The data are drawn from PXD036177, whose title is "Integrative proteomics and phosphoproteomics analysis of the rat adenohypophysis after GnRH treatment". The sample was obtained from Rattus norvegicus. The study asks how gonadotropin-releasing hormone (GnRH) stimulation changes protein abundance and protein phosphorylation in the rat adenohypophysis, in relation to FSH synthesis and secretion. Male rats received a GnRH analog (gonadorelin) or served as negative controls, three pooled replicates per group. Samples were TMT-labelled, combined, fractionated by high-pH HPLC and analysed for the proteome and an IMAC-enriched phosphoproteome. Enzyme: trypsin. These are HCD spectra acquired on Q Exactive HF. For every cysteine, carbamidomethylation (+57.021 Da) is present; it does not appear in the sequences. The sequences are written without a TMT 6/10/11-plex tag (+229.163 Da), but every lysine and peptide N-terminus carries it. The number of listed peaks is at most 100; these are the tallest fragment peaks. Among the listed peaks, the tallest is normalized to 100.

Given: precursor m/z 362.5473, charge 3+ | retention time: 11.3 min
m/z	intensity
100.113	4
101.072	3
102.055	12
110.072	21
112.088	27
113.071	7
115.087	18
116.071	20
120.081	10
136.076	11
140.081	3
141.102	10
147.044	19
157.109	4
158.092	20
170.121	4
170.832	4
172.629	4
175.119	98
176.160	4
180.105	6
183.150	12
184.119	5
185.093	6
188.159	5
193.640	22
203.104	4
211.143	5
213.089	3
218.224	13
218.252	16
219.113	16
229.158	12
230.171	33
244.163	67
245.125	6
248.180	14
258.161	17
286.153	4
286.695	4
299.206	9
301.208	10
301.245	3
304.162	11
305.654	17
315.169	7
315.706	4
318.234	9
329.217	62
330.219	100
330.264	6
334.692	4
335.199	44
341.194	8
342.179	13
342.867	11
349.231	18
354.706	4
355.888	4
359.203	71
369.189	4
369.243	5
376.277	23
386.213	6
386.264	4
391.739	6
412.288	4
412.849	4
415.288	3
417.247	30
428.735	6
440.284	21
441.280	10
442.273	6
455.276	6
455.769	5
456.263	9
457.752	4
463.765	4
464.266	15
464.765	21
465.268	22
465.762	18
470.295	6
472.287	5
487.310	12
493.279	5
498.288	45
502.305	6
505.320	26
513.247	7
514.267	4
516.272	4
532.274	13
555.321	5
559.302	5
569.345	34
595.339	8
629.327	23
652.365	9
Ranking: {"ARPDLER": "99%"}
Mods: only the fixed ones | Explained intensity: 28% | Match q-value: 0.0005 | Protein: Sterile alpha motif domain containing 1 (Samd1, A0A8I6AKG2) | Precursor neutral mass: 1084.620 Da | Residues the ladder does not order: none
Peak annotations: imm(E) (102.055), imm(R-NH3) (112.088), y1-H2O (157.109), y1-NH3 (158.092), y1 (175.119), b2(2+) (229.158), whole tag (230.171), y2-H2O (286.153), b1 (301.208), y2 (304.162), y5(2+) (315.169), b4(2+) (335.199), int(RPD) (369.189), b5(2+) (391.739), y3 (417.247), b2-NH3 (440.284), b6(2+) (456.263), y4-H2O (514.267), y4 (532.274), y5 (629.327), b4-NH3 (652.365)